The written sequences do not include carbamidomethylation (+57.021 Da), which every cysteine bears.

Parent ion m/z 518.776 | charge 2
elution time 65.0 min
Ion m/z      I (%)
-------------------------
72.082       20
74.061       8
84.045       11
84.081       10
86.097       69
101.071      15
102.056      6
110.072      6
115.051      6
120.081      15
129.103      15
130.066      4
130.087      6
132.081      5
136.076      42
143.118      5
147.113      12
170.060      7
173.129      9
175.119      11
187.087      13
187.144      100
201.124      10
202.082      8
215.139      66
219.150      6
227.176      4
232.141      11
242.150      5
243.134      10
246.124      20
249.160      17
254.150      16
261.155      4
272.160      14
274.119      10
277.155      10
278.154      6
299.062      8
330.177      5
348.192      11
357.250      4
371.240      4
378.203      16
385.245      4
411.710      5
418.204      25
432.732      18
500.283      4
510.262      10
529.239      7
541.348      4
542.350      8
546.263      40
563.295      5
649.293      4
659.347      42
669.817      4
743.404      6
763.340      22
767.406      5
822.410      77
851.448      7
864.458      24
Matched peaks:
187.14	a2
822.41	y7
86.10	imm. L/I
215.14	b2
659.35	y6
136.08	imm. Y
546.26	y5
418.20	y4
249.16	int(LY-CO)
378.20	b3
101.07	imm. Q
232.14	y2
175.12	y1
84.05	imm. E-H2O
277.16	int(LY)
510.26	precursor-NH3^2+
74.06	a1
529.24	y5-NH3
102.06	imm. E
411.71	y7^2+
242.15	int(LQ)
330.18	y6^2+
Peptide: TLYLQGEGR, confident
Theoretical neutral mass: 1035.5349 Da
Explained intensity: 61%
Cleavages seen: 6 of 8
From protein: Arf-GAP with Rho-GAP domain, ANK repeat and PH domain-containing protein 3 (ARAP3, Q8WWN8)
Protein's organism: Homo sapiens
Residues whose order the peaks leave open: T1-L2, G6-E7

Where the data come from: Organism(s): Homo sapiens. The sample: material: glioblastoma cell line cells. Precursor fragmentation: HCD.